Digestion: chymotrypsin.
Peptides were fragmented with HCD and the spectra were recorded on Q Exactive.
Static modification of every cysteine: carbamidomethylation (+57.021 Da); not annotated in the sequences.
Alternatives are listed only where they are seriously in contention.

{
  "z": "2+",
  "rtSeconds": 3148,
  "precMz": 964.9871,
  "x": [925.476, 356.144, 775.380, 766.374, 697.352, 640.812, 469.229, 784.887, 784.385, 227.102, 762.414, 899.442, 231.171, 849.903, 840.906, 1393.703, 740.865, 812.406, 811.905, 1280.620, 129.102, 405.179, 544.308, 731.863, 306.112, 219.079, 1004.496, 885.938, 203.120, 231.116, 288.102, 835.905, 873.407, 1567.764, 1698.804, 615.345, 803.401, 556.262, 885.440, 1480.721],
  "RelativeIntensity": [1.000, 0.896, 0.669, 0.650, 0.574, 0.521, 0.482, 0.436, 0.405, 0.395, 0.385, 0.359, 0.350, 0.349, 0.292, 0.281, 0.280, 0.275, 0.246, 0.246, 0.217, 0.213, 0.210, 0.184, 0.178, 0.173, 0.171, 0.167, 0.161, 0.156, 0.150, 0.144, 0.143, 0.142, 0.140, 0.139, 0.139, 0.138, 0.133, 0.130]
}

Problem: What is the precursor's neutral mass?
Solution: The m/z less the proton mass (1.00728), all multiplied by 2, is 1927.960 Da.

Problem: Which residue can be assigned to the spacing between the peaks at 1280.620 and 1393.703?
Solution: Gap of 113.083 observed, consistent with residue mass 113.084 for leucine or isoleucine (L/I).

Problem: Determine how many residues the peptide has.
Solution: It has 17 residues.

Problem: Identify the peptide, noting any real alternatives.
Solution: KGETKAFYPEEISSMVL
Assignment confidence: 0.99

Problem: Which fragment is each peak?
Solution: y2 = 231.17 | y9 = 1004.50 | b5 = 544.31 | b6 = 615.35 | b7 = 762.41 | b8 = 925.48 | b11 = 1280.62 | b11²⁺ = 640.81 | b12 = 1393.70 | b12²⁺ = 697.35 | b13 = 1480.72 | b13²⁺ = 740.87 | b14 = 1567.76 | b14²⁺ = 784.39 | b15 = 1698.80 | b15²⁺ = 849.90 | b16²⁺ = 899.44 | b13-H2O²⁺ = 731.86 | b14-H2O²⁺ = 775.38 | b15-H2O²⁺ = 840.91 | int MV-CO = 203.12 | int SM = 219.08 | int PE = 227.10 | int MV = 231.12 | int SSM-H2O = 288.10 | int SSM = 306.11 | int PEE = 356.14 | int SSMV = 405.18 | int PEEI = 469.23 | int PEEIS = 556.26 | b14²⁺ M+1 = 784.89

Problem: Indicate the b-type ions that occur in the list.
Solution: b5, b6, b7, b8, b11, b12, b13, b14, b15 and b16.

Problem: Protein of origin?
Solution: Heat shock 70 kDa protein 1A (HSPA1A, P0DMV8), residues 108 to 124.